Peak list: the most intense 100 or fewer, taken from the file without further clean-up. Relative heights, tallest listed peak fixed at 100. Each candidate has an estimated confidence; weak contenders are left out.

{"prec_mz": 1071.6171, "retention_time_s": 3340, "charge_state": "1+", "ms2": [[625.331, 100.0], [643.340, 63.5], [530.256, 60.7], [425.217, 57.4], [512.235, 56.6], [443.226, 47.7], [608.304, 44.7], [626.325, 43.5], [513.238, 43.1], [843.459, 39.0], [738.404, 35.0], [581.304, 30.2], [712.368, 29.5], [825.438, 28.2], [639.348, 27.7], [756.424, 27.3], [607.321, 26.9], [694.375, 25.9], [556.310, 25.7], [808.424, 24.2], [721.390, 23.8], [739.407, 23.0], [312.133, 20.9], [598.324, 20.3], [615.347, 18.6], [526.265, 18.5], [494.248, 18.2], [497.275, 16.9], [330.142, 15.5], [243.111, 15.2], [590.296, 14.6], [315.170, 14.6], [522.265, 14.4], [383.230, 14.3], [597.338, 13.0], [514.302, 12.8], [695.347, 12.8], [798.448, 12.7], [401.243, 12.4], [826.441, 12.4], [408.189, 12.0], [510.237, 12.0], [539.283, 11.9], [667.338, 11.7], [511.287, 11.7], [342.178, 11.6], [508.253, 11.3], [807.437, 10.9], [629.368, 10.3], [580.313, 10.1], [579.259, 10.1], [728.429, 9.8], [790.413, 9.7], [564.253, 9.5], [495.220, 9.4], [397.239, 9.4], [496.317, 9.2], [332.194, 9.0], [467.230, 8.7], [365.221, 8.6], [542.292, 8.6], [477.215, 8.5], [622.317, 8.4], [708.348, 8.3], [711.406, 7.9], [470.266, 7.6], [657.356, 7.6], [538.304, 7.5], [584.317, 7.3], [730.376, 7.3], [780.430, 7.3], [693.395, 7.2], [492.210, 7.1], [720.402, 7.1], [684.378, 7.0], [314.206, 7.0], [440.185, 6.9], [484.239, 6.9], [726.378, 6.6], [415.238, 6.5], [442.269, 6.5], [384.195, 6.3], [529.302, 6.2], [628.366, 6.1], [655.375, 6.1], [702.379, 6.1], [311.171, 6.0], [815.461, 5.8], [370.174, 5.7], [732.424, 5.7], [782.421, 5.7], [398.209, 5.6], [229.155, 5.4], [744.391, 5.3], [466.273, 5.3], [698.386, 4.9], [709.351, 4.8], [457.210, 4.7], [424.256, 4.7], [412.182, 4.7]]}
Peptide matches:
1) TVNQSLLSPL - 99%
Elemental formula: C47H82N12O16
Theoretical neutral mass: 1070.5972 Da
Mass error: +11.8 ppm
Cleavages seen: 6 of 9
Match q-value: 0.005
Source protein: Keratin, type II cytoskeletal 8 (KRT8, P05787)
Observed mass: 1070.610 Da
Identified fragments: 229.155 = y2, 315.170 = b3, 443.226 = b4, 530.256 = b5, 643.340 = b6, 756.424 = b7, 843.459 = b8, 625.331 = b6-H2O, 825.438 = b8-H2O, 615.347 = a6, 728.429 = a7, 815.461 = a8, 312.133 = int. NQS-H2O, 314.206 = int. SLL, 330.142 = int. NQS, 342.178 = int. VNQ, 401.243 = int. SLLS, 442.269 = int. QSLL, 626.325 = b6-H2O M+1, 826.441 = b8-H2O M+1

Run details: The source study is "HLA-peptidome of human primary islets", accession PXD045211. The sample originates from Homo sapiens. The sample: material: pancreatic islets; clinical group: non-diabetic donor; treatment: none (untreated); extract: HLA class I-bound peptides (W6/32 immunoprecipitation). No protease was used to prepare these peptides. Run on timsTOF SCP.